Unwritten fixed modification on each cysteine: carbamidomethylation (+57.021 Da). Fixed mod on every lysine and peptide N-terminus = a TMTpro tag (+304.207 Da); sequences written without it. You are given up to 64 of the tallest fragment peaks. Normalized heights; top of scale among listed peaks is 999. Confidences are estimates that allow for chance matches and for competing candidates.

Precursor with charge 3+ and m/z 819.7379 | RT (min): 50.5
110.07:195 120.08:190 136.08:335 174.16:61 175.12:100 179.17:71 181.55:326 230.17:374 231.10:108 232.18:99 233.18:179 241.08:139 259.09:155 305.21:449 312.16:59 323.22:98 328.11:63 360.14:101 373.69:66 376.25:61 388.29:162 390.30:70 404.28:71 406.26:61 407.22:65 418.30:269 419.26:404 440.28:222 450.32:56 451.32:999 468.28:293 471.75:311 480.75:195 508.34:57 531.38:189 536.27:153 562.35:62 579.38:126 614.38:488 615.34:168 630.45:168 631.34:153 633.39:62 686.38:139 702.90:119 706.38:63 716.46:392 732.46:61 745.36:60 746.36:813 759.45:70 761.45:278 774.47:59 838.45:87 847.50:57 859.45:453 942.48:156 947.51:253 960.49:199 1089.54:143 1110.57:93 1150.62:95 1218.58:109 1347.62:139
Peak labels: 451.32 -> y1 +K, 614.38 -> y2 +Y, 761.45 -> y3 +F, 947.51 -> y5 +GE, 1110.57 -> y6 +Y, 419.26 -> b1 +N, 631.34 -> b3 +PD, 746.36 -> b4 +D, 859.45 -> b5 +I, 960.49 -> b6 +T, 1089.54 -> b7 +Q[Deamidated], 1218.58 -> b8 +E, 1347.62 -> b9 +E, 942.48 -> b6-H2O, 231.10 -> TQ[Deamidated] internal, 241.08 -> Q[Deamidated]E-H2O internal, 259.09 -> Q[Deamidated]E internal, 328.11 -> PDD internal, 360.14 -> TQ[Deamidated]E internal, 120.08 -> F immonium, 136.08 -> Y immonium, 305.21 -> tag ion
First choice: NPDDITQ[Deamidated]EEYGEFYK [0.99]
Modifications: deamidation on Q7
Monoisotopic mass: 2456.1880 Da
Error: +1.6 ppm
Cleavages seen: 12 of 14
Species: Mus musculus
Neutral mass: 2456.192 Da

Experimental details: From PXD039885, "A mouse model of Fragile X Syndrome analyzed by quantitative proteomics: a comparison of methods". This one is from Mus musculus. Experimental condition: material: cerebellum; tmt mix: wild type and Fmr1 knockout. Cleavage enzyme: trypsin. The spectra come from Orbitrap Eclipse, and fragmentation was by HCD.